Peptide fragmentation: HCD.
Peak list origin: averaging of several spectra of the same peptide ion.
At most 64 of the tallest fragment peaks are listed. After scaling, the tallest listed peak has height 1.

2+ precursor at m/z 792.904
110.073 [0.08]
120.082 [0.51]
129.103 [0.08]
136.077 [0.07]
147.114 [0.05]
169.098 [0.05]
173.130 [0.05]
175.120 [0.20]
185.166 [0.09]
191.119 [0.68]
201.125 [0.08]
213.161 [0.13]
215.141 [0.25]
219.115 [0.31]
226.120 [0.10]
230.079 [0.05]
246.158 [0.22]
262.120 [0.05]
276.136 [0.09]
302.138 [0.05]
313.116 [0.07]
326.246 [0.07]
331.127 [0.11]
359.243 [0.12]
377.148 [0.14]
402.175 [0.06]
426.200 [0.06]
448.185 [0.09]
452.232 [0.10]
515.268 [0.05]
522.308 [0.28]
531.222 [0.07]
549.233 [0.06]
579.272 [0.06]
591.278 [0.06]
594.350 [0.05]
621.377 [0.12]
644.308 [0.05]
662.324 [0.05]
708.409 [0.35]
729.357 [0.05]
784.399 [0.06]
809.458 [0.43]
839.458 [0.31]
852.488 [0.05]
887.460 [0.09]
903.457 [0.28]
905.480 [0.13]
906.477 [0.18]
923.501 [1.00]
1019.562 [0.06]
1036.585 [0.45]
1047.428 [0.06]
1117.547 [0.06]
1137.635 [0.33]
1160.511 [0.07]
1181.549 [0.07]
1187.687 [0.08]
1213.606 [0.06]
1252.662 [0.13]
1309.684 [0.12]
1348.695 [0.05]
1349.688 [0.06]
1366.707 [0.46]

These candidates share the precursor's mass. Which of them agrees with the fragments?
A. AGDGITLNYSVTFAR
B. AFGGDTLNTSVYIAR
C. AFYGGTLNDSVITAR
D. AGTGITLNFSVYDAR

Best fit: B

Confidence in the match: 99%
Identified fragments:
120.082 immonium F
136.077 immonium Y
175.120 y1
191.119 a2
215.141 internal-TL
219.115 b2
230.079 internal-GGD
246.158 y2
262.120 internal-FGG
276.136 b3
331.127 internal-GGDT
359.243 y3
377.148 internal-FGGD
448.185 b5
522.308 y4
531.222 b6-H2O
549.233 b6
621.377 y5
644.308 b7-H2O
662.324 b7
708.409 y6
784.399 parent-NH3 2+
809.458 y7
906.477 y8-NH3
923.501 y8
1019.562 y9-NH3
1036.585 y9
1137.635 y10
1252.662 y11
1309.684 y12
1348.695 y13-H2O
1349.688 y13-NH3
1366.707 y13